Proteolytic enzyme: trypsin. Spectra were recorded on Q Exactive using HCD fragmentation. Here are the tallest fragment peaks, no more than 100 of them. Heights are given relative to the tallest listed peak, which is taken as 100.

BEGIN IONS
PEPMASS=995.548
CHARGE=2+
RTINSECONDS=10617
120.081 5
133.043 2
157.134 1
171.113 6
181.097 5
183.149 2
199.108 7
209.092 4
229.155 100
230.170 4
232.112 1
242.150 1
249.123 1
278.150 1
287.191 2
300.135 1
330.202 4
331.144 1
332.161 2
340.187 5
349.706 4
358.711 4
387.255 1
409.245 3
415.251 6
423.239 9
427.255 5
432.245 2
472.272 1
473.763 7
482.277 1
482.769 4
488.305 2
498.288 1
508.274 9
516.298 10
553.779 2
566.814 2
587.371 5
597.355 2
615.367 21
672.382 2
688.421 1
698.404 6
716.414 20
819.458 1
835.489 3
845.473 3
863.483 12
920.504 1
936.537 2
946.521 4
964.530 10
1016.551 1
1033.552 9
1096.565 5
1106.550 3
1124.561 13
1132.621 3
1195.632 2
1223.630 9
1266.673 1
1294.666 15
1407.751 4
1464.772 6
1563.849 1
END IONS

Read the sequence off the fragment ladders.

The precursor's neutral mass is 1989.081 Da, given m/z 995.548 and charge 2+.

For the y series, read from the C-terminus and start from water plus a proton (19.018):
y2 229.155: +210.137 = tentatively L/I + P, order unknown
y3 330.202: +101.047 = T
y4 427.255: +97.053 = P
From: last y ion; to: whole peptide (MH+); difference: 1562.83 = a gap that this step does not resolve

Starting from a proton (1.007), the b series reads from the N-terminus:
b1 287.191: +286.184 = G with the terminal +229.16
b2 415.251: +128.060 = Q
b3 516.298: +101.047 = T
b4 615.367: +99.069 = V
b5 716.414: +101.047 = T
b6 863.483: +147.069 = F
b7 964.530: +101.047 = T
b8 1124.561: +160.031 = C(+57.02)
b9 1223.630: +99.069 = V
b10 1294.666: +71.036 = A
b11 1407.751: +113.085 = L/I
b12 1464.772: +57.021 = G
b13 1563.849: +99.077 = V

So far the sequence reads [+229.1629]-GQTVTFTC[+57.0215]VALGVPT<gap 210.137>, with masses in place of the unread parts. Each L may be isoleucine.

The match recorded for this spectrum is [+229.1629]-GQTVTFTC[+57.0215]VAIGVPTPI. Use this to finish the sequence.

210.137 Da is PI, whose residues add up to 210.137.
Total: 1989.081 Da calculated, 1989.081 Da from the precursor.

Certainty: near certain, 99%
Peak labels:
immonium F: 120.081
immonium C(cam): 133.043
internal-VA: 171.113
internal-PT-18: 181.097
internal-PT: 199.108
y2: 229.155
intact tag: 230.170
internal-AIG: 242.150
internal-TF: 249.123
b1: 287.191
y3: 330.202
internal-C[+57.0215]VA: 331.144
a2: 387.255
y4-18: 409.245
b2: 415.251
y4: 427.255
a3: 488.305
b3-18: 498.288
b3: 516.298
a4: 587.371
b4-18: 597.355
b4: 615.367
a5: 688.421
b5-18: 698.404
b5: 716.414
a6: 835.489
b6-18: 845.473
b6: 863.483
a7: 936.537
b7-18: 946.521
b7: 964.530
a8: 1096.565
b8-18: 1106.550
b8: 1124.561
a9: 1195.632
b9: 1223.630
a10: 1266.673
b10: 1294.666
b11: 1407.751
b12: 1464.772
b13: 1563.849